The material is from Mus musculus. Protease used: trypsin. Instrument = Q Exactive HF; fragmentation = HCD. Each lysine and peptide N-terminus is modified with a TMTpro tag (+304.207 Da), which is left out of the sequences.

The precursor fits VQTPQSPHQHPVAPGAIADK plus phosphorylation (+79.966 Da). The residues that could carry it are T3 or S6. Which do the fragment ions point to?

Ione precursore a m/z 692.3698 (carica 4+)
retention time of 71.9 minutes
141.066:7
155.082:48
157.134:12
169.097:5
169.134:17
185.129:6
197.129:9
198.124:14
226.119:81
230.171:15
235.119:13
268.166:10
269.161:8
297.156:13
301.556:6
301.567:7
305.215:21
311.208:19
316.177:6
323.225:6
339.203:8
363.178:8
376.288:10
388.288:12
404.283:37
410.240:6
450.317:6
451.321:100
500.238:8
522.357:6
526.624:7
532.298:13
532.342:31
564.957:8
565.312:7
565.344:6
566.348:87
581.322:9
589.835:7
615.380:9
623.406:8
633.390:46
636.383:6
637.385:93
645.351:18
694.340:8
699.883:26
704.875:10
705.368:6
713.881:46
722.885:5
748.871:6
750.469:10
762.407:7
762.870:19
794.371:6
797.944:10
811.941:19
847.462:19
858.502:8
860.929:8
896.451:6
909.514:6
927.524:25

The site of modification is S6; the peptide is VQTPQS[Phospho]PHQHPVAPGAIADK. When tested against b3 at 633.390 and b5 at 858.502, the placement at S6 holds and the placement at T3 does not.

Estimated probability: 0.99
Peak assignments: 451.321 y1, 637.385 y3, 566.348 y2, 226.119 internal PQ, 155.082 internal PG, 713.881 b10-98^2, 633.390 b3, 404.283 b1, 532.342 b2, 927.524 b6-98, 305.215 intact tag, 762.870 b10^2, 847.462 b13-98^2, 811.941 b12-98^2, 645.351 b9-98^2, 169.134 internal PV-28, 198.124 internal PQ-28, 297.156 internal APGA, 235.119 internal PH, 157.134 internal AI-28, 750.469 y4, 376.288 a1, 268.166 internal PVA, 197.129 internal PV, 615.380 b3-18, 858.502 b5, 339.203 internal PGAI, 860.929 b12^2, 500.238 internal PHQH, 363.178 internal PHQ, 694.340 b9^2, 762.407 b11-98^2, 896.451 b13^2, 410.240 internal PGAIA, 185.129 internal AI, 169.097 internal AP